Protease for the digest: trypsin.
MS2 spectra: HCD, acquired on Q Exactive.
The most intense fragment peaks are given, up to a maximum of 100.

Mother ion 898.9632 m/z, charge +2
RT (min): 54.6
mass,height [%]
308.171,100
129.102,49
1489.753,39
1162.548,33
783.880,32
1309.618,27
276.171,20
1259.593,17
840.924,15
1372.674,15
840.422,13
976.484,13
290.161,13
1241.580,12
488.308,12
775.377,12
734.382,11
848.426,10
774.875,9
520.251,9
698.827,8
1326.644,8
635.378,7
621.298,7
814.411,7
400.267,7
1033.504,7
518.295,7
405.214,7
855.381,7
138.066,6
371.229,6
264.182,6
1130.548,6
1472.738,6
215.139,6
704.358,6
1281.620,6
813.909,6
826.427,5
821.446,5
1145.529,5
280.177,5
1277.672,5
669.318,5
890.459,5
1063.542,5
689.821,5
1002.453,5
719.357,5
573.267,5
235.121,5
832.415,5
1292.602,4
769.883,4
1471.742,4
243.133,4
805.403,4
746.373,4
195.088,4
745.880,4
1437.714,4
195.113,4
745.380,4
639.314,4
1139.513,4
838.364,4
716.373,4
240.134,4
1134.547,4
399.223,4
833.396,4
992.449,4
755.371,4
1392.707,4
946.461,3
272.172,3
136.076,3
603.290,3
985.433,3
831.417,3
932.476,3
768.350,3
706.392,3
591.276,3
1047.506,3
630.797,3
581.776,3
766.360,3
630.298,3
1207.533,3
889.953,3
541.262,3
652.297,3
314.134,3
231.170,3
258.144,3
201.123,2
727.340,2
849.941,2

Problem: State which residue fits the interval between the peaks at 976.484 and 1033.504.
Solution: Measured gap 57.020 versus residue mass 57.021: a match to glycine (G).

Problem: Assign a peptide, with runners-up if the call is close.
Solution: LGHPDTLNQGEFKELV (prob. 99%)

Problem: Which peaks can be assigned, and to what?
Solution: 231.170 is y2 +LV, 488.308 is y4 +KE, 635.378 is y5 +F, 821.446 is y7 +GE, 1063.542 is y9 +NQ, 1277.672 is y11 +TL, 1392.707 is y12 +D, 1489.753 is y13 +P, 745.380 is y13++, 813.909 is y14++ +H, 308.171 is b3 +LGH, 520.251 is b5 +PD, 621.298 is b6 +T, 734.382 is b7 +L, 848.426 is b8 +N, 976.484 is b9 +Q, 1033.504 is b10 +G, 1162.548 is b11 +E, 581.776 is b11++, 1309.618 is b12 +F, 1437.714 is b13 +K, 719.357 is b13++, 783.880 is b14++ +E, 840.422 is b15++ +L, 932.476 is y8-NH3, 1471.742 is y13-H2O, 1472.738 is y13-NH3, 805.403 is y14-NH3++, 290.161 is b3-H2O, 603.290 is b6-H2O, 716.373 is b7-H2O, 1145.529 is b11-NH3, 573.267 is b11-NH3++, 774.875 is b14-H2O++, 831.417 is b15-H2O++, 280.177 is a3, 706.392 is a7, 1134.547 is a11, 1281.620 is a12, 889.953 is parent-H2O++, 195.088 is int(GH), 215.139 is int(TL), 235.121 is int(HP), 240.134 is int(KE-H2O), 243.133 is int(EL), 258.144 is int(KE), 276.171 is int(FK), 314.134 is int(PDT), 371.229 is int(KEL), 405.214 is int(EFK), 518.295 is int(FKEL), 541.262 is int(PDTLN), 669.318 is int(PDTLNQ), 745.880 is y13++ isotope, 775.377 is b14-H2O++ isotope, 814.411 is y14++ isotope, 840.924 is b15++ isotope, 890.459 is parent-H2O++ isotope

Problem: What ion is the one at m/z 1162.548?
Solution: m/z 1162.548 is labelled b11, which refers to the first 11 residues (LGHPDTLNQGE), charge 1+.

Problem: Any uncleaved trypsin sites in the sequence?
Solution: Cleavage was missed after K13, for a total of 1.

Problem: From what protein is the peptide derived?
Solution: Protein S100-A9 (S100A9, P06702), residues 26 to 41.

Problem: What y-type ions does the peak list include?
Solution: y2, y4, y5, y7, y9, y11, y12, y13 and y14.